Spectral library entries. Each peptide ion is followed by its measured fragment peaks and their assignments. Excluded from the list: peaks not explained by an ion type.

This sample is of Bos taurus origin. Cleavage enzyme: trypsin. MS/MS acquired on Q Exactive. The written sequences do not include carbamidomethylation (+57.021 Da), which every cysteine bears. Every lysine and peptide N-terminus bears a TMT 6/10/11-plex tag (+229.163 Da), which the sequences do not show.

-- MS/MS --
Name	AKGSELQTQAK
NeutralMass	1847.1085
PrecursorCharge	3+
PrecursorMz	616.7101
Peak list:
101.07:129 imm. Q | 230.17:1000 tag ion | 301.21:105 b1 | 376.28:566 y1 | 401.76:119 b4++ | 447.31:493 y2 | 466.28:755 b5++ | 522.83:330 b6++ | 558.35:107 y3-NH3 | 575.37:258 y3 |
586.85:524 b7++ | 610.71:194 p-H2O+++ | 611.04:461 p-NH3+++ | 637.38:164 b8++ | 676.42:434 y4 | 701.41:117 b9++ | 804.48:136 y5 | 931.57:147 b5 | 1044.64:93 b6
Confidence in the match: 99%

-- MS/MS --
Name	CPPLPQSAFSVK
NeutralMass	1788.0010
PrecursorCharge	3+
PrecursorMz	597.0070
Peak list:
120.08:418 imm. F | 198.12:102 internal PQ-CO | 226.12:424 internal PQ | 230.17:632 tag ion | 295.14:362 internal PQS-H2O | 313.15:167 internal PQS | 362.21:111 a1 | 376.28:587 y1 | 390.20:799 b1 | 475.34:239 y2 |
487.25:160 b2 | 546.82:176 y8++ | 562.38:441 y3 | 669.40:272 a4 | 697.39:1000 b4 | 709.44:332 y4 | 780.48:100 y5 | 867.51:166 y6
Confidence in the match: 99%

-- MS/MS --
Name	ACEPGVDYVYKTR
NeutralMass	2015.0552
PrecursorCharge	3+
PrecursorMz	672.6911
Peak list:
102.06:65 imm. E | 112.09:62 imm. R-NH3 | 133.04:116 imm. C(cam) | 136.08:355 imm. Y | 158.09:54 y1-NH3 | 175.12:333 y1 | 230.17:1000 tag ion | 273.21:71 a1 | 301.21:85 b1 | 369.18:66 internal PGVD |
461.23:91 b2 | 529.81:278 y6++ | 562.29:75 a3 | 590.28:188 b3 | 713.90:120 y10++ | 744.35:79 b5 | 779.46:51 y4-NH3 | 958.45:177 b7 | 1426.79:52 y10
Confidence in the match: 99%